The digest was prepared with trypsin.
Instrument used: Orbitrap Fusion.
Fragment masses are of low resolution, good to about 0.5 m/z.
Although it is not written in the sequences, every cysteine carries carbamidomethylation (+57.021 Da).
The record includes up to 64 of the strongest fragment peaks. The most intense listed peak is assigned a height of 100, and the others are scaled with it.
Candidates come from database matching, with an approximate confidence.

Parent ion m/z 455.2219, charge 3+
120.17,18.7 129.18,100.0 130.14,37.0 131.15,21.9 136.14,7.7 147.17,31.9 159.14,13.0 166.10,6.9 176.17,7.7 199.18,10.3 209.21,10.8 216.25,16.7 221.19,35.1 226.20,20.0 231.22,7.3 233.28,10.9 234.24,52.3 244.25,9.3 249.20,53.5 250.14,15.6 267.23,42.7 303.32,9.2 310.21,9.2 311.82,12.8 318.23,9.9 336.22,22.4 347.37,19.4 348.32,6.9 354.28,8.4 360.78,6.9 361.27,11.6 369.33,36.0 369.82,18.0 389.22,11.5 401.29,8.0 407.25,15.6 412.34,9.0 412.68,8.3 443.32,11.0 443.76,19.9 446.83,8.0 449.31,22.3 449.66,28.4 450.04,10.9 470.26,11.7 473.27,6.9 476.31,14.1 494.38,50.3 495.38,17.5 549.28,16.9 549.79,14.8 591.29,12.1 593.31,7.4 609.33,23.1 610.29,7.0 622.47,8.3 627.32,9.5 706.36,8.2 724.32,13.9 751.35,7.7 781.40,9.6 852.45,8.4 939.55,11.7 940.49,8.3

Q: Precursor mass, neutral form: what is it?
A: Mass (neutral) 1362.644 Da, computed as (m/z − 1.00728) × 3.

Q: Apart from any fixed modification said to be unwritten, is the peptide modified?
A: No.

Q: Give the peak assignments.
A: 147.17: y_1 +K | 234.24: y_2 +S | 347.37: y_3 +I | 494.38: y_4 +F | 622.47: y_5 +K | 311.82: y_5++ | 369.33: y_6++ +D | 939.55: y_8 +SD | 470.26: y_8++ | 549.28: y_10++ +SA | 267.23: b_2 +EH | 354.28: b_3 +S | 627.32: b_6 +ASD | 129.18: y_1-H2O | 216.25: y_2-H2O | 249.20: b_2-H2O | 336.22: b_3-H2O | 407.25: b_4-H2O | 724.32: b_7-H2O | 852.45: y_7 or b_8-H2O | 449.31: parent-H2O+++ | 120.17: imm. F | 495.38: y_4 13C | 940.49: y_8 13C

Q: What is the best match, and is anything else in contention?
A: EHSASDDKFISK - 99%

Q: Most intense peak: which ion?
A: You are looking at y_1-H2O at m/z 129.18, which corresponds to the last residue (K), charge 1+ after loss of water.

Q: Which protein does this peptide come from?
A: C2H2-type domain-containing protein (Nmar_1010, A9A3H4), residues 115 to 126.